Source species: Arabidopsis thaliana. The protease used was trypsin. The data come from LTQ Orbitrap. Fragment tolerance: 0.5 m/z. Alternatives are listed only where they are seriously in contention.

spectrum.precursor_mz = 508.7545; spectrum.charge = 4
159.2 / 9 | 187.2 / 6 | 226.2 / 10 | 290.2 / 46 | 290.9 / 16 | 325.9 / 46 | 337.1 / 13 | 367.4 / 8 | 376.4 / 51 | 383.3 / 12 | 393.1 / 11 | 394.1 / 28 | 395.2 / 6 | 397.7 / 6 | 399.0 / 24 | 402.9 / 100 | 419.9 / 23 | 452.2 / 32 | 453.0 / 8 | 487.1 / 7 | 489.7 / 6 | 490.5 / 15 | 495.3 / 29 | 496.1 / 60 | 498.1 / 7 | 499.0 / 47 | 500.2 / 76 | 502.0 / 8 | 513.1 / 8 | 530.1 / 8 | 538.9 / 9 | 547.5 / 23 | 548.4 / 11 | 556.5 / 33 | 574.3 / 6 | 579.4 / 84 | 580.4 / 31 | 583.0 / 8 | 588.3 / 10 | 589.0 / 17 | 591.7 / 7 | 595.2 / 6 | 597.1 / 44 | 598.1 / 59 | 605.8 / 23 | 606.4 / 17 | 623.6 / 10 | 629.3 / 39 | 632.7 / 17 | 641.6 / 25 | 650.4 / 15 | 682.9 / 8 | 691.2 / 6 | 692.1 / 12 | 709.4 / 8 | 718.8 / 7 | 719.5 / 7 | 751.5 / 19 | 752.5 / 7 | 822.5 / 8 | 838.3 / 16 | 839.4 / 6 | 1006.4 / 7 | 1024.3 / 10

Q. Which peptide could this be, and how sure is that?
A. LSHQENEWSVATAPVHAR
Confidence in the match: 99%
Could also be: n/a

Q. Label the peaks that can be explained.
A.
y5	579.4
y11^2	598.1
y7^2	376.4
y5^2	290.2
y6^2	325.9
b9^2	556.5
y5 13C	580.4
b11^2	641.6
y11^3	399.0
b10^2	605.8
b9-H2O^2	547.5
b7^2	419.9
y7	751.5
y11-H2O^2	589.0
b7	838.3
y6	650.4
y10^3	337.1
b12^2	692.1
y3	383.3
b8	1024.3
immonium W	159.2
b8^2	513.1
b12-H2O^2	682.9
b6	709.4
y8	822.5
y13^2	719.5
b8-H2O	1006.4
y7 13C	752.5
b5	595.2
b6-H2O	691.2
b7 13C	839.4